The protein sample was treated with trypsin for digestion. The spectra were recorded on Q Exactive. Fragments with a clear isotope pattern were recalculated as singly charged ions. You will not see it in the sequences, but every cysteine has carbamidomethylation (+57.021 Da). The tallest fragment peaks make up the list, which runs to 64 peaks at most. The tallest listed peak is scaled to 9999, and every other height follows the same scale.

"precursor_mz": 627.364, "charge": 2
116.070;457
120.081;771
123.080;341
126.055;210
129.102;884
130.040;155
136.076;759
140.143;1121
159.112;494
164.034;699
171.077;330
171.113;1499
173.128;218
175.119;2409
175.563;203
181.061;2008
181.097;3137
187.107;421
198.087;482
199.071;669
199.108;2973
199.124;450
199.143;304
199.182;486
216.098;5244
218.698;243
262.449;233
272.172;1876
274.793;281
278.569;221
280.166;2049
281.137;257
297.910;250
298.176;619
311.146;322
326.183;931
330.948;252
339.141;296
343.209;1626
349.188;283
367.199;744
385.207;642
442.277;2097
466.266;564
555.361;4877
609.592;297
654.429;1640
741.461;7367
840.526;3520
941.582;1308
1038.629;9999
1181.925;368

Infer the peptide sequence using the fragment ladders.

The 2+ precursor ion, m/z 627.364, has neutral mass 1252.713 Da.

y series (read from the C-terminus; start 19.018, water plus a proton):
y1 175.119: +156.101 = R
y3 343.209: +168.090 = a gap consistent with A + P
y4 442.277: +99.068 = V
y5 555.361: +113.084 = L/I
y6 654.429: +99.068 = V
y7 741.461: +87.032 = S
y8 840.526: +99.065 = V
y9 941.582: +101.056 = T
y10 1038.629: +97.047 = P
Final y -> MH+: 215.09 = a gap consistent with N + T, or Q + S

So far the sequence reads <gap 215.09>PTVSVLV<gap 168.090>R, with masses in place of the unread parts. Each L may be isoleucine.

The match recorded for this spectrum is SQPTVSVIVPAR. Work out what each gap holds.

The gap of 215.09 is SQ, calculated 215.091.
The gap of 168.090 is PA, calculated 168.090.
Its calculated mass is 1252.714 Da, and the precursor gives 1252.713.

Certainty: 0.99
Matched peaks:
int. VS-CO: 159.112
int. PT-CO: 171.113
y1+: 175.119
int. PT-H2O: 181.097
int. VS: 187.107
b2-H2O+: 198.087
b2-NH3+: 199.071
int. PT: 199.108
b2+: 216.098
int. PTV-H2O: 280.166
int. PTV: 298.176
y3-NH3+: 326.183
y3+: 343.209
int. PTVS: 385.207
y4+: 442.277
y5+: 555.361
y6+: 654.429
y7+: 741.461
y8+: 840.526
y9+: 941.582
y10+: 1038.629